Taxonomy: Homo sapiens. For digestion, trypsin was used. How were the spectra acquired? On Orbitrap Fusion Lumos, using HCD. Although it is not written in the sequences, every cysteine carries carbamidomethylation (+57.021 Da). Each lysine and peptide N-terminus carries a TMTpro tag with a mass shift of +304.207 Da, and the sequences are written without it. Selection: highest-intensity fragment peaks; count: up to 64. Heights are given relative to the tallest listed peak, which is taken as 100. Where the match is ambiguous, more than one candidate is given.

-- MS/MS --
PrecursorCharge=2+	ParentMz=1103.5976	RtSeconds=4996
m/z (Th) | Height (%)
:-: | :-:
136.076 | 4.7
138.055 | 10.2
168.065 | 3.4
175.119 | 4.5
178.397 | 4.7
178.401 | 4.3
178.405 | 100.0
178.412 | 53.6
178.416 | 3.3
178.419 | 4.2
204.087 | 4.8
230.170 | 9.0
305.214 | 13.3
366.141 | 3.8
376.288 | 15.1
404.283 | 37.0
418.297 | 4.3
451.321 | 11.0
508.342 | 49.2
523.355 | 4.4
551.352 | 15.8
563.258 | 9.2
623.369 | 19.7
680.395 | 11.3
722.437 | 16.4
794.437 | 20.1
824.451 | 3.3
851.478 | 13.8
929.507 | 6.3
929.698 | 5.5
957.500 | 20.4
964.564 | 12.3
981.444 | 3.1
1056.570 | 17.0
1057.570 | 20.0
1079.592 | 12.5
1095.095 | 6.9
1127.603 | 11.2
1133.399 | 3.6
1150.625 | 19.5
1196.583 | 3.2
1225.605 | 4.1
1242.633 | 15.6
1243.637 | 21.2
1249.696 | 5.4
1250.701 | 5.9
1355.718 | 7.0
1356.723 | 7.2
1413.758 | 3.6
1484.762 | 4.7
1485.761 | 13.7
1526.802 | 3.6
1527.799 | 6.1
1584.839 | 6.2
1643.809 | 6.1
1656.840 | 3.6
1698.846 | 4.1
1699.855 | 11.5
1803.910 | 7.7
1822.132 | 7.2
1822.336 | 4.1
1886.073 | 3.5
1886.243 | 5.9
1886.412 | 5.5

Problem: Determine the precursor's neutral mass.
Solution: M = (m/z − 1.00728) × 2 = 2205.181 Da.

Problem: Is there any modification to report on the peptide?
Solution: No reportable modification.

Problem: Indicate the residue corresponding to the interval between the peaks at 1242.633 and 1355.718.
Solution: For a gap of 113.085, the match is leucine or isoleucine (L/I), with residue mass 113.084.

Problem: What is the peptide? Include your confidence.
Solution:
1. VFENYVADIEVDGK [firm, 99%]

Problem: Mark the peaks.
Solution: 451.321 y1, 508.342 y2, 623.369 y3, 722.437 y4, 851.478 y5, 964.564 y6, 1079.592 y7, 1150.625 y8, 1249.696 y9, 1526.802 y11, 404.283 b1, 551.352 b2, 680.395 b3, 794.437 b4, 957.500 b5, 1056.570 b6, 1127.603 b7, 1242.633 b8, 1355.718 b9, 1484.762 b10, 1698.846 b12, 1225.605 b8-NH3, 376.288 a1, 523.355 a2, 929.507 a5, 1095.095 p-NH3++, 136.076 imm(Y), 305.214 tag ion, 1057.570 b6 iso1, 1243.637 b8 iso1, 1250.701 y9 iso1, 1356.723 b9 iso1, 1527.799 y11 iso1

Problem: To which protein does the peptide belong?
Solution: Transforming protein RhoA (RHOA, P61586), residues 38 to 51; it is shared, with other genes numbering 1.